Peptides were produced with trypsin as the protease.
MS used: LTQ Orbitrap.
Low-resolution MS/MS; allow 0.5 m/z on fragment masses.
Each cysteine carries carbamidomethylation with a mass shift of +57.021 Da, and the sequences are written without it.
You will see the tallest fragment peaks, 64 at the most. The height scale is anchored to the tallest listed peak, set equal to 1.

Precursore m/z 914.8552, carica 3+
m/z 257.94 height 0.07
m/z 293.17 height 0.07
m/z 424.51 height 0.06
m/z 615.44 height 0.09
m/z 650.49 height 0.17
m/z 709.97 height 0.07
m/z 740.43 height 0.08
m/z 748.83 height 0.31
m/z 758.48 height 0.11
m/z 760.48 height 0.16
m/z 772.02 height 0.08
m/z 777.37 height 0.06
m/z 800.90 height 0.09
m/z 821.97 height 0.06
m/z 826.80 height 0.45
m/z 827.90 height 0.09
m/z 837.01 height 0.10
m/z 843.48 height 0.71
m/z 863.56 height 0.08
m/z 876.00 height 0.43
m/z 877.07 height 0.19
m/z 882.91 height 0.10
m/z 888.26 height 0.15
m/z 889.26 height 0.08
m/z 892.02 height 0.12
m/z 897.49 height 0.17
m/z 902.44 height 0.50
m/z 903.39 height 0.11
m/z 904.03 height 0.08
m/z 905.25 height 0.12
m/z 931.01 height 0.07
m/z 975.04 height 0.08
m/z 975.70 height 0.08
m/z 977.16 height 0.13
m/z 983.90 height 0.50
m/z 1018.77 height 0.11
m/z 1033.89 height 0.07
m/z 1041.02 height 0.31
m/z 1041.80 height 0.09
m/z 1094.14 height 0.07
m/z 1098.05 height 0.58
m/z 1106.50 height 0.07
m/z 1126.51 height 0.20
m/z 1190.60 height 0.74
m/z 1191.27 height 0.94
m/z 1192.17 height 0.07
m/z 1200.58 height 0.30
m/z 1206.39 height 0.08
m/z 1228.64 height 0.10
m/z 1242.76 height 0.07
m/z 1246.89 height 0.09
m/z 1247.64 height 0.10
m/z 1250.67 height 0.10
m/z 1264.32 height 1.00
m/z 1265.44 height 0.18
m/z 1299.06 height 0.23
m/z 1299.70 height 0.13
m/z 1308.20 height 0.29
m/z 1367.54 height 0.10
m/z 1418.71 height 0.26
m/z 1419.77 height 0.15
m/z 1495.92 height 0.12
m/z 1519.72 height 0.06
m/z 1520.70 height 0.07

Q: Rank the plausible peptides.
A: NTFGELDQSVRPVAPLLFLQTLRK (99%)

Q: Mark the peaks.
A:
740.43 y6-H2O
748.83 y13 2+
758.48 y6
777.37 b7
826.80 y14 2+
843.48 y22 3+
876.00 y15 2+
983.90 y17 2+
1018.77 y8
1041.02 y18 2+
1098.05 y19 2+
1190.60 y21 2+
1228.64 y10
1247.64 b11
1264.32 y22 2+
1299.06 b23 2+
1299.70 y11
1495.92 y13